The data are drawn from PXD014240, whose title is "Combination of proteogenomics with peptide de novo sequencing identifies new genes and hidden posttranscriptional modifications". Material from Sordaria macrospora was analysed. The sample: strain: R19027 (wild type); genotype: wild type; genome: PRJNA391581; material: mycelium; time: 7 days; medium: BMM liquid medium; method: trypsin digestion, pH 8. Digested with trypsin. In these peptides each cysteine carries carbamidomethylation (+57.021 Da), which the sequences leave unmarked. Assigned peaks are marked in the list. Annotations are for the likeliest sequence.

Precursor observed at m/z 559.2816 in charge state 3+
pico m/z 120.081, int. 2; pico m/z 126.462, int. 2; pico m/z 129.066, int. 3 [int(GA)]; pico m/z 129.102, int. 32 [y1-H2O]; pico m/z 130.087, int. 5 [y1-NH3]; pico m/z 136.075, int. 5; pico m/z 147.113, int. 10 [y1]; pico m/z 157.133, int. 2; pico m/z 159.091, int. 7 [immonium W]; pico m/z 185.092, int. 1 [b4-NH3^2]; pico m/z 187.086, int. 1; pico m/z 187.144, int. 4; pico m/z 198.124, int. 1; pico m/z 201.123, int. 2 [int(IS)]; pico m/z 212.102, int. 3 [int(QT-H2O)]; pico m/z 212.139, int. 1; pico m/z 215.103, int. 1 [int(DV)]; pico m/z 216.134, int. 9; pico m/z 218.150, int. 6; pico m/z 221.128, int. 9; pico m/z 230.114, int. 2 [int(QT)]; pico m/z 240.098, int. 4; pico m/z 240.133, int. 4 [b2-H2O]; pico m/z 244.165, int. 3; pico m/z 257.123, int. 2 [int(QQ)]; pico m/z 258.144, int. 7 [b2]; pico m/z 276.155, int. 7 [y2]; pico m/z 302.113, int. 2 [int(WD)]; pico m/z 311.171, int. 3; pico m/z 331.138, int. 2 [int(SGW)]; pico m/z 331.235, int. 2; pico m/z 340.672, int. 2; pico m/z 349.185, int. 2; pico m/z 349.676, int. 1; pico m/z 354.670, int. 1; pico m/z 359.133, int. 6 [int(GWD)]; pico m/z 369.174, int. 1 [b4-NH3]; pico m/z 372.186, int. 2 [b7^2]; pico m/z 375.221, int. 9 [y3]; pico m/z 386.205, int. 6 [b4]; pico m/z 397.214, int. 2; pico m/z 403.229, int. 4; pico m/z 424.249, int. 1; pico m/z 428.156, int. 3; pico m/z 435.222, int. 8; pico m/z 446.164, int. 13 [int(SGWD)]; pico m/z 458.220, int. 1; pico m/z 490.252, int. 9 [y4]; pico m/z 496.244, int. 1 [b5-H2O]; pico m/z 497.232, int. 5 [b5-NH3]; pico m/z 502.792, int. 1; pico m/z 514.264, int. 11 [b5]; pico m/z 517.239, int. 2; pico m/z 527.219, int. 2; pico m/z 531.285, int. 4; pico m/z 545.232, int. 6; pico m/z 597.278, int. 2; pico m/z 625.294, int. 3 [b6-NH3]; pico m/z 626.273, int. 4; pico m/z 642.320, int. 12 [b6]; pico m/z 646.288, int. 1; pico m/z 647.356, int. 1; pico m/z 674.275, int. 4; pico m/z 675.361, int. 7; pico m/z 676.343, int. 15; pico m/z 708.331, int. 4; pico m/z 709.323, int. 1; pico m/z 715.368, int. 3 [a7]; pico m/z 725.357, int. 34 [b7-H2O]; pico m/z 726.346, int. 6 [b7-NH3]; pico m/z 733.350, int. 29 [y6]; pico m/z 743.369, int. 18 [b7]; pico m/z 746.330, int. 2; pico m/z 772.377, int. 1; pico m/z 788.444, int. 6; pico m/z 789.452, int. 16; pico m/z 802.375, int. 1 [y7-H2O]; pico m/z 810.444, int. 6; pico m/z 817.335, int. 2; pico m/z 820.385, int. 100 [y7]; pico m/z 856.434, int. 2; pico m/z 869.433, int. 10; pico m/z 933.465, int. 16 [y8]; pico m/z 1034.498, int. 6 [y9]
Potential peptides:
1) KEGAQQTISGWDVEK (confidence 99%)
Elemental formula: C72H114N20O26
Mass error: +1.0 ppm
Share of listed intensity explained: 68%
Cleavages seen: 11 of 14
Protein match: N-acetylgalactosaminide beta-1,3-galactosyltransferase (SMACR_03630, A0A8S9A517)
Species: Sordaria macrospora
Precursor neutral mass: 1674.823 Da
Stretches of unproven order: K1-E2, G3-A4, G10-W11